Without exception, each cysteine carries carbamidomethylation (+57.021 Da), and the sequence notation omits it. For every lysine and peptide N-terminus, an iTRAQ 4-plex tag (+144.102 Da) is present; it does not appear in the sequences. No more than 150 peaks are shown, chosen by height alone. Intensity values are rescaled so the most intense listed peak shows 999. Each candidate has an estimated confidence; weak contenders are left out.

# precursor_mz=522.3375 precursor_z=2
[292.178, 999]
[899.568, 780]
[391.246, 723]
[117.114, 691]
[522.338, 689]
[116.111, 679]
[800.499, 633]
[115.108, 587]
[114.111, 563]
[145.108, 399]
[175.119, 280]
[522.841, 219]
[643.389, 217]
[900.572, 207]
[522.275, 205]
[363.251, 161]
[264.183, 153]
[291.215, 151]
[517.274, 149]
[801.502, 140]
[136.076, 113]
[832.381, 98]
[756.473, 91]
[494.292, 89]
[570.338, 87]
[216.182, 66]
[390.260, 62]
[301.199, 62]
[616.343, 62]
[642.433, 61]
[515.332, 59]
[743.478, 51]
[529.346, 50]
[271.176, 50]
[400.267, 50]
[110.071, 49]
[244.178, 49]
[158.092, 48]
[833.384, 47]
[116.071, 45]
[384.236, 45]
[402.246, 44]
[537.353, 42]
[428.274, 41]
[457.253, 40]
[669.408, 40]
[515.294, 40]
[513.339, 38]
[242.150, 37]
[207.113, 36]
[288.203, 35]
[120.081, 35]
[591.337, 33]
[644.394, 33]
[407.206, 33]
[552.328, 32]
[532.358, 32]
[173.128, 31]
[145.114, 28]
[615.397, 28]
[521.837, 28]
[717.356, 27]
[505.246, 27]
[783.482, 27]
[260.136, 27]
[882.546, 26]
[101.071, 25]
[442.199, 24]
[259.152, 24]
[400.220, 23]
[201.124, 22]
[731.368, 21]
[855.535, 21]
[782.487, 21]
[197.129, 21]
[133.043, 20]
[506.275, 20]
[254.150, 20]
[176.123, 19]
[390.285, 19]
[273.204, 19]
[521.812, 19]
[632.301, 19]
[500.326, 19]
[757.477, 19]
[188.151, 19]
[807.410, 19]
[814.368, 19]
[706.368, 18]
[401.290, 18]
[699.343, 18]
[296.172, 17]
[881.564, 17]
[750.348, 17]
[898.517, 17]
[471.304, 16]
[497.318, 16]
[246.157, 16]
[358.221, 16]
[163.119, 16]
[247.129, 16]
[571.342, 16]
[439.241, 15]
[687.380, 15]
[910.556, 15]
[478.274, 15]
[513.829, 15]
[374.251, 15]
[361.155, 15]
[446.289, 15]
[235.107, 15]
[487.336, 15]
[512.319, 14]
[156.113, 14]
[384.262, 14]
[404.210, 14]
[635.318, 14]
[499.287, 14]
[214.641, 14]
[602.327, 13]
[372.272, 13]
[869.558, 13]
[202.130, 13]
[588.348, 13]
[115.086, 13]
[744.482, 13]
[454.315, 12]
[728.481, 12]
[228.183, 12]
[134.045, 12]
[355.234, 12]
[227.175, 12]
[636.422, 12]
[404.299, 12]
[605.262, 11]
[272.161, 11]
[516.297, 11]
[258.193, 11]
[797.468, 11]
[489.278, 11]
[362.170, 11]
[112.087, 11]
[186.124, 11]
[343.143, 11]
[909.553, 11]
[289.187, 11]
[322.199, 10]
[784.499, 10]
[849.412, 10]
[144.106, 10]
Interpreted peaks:
175.119 y1 +R
288.203 y2 +L
401.290 y3 +I
529.346 y4 +Q
642.433 y5 +L
743.478 y6 +T
800.499 y7 +G
244.178 b1 +V
301.199 b2 +G
402.246 b3 +T
515.332 b4 +L
643.389 b5 +Q
756.473 b6 +I
869.558 b7 +L
158.092 y1-NH3
271.176 y2-NH3
384.262 y3-NH3
512.319 y4-NH3
782.487 y7-H2O
384.236 b3-H2O
497.318 b4-H2O
216.182 a1
273.204 a2
374.251 a3
487.336 a4
615.397 a5
728.481 a6
513.829 p-NH3 2+
522.338 p 2+
254.150 internal GTL-H2O
272.161 internal GTL
355.234 internal LQI
400.220 internal GTLQ
101.071 Imm-Q
112.087 Imm-R-NH3
145.108 whole tag
114.111 reporter
115.108 reporter
116.111 reporter
117.114 reporter
176.123 y1 isotope
522.841 p 2+ isotope
644.394 b5 isotope
744.482 y6 isotope
757.477 b6 isotope
801.502 y7 isotope
Peptide: VGTLQILR, 0.99
Mods: only the fixed ones | Chemical formula: C44[13C]3H86N13[15N]O12 | Mass error: -1.5 ppm | Bond coverage: 7 of 7 | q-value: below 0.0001 | Taxon: Mus musculus

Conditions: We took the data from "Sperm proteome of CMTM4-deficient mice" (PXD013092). Biological source: Mus musculus. Conditions of this sample: material: sperm; itraq mix: Cmtm4 knockout and wild type. The protease used was trypsin. Instrument for these spectra: Q Exactive.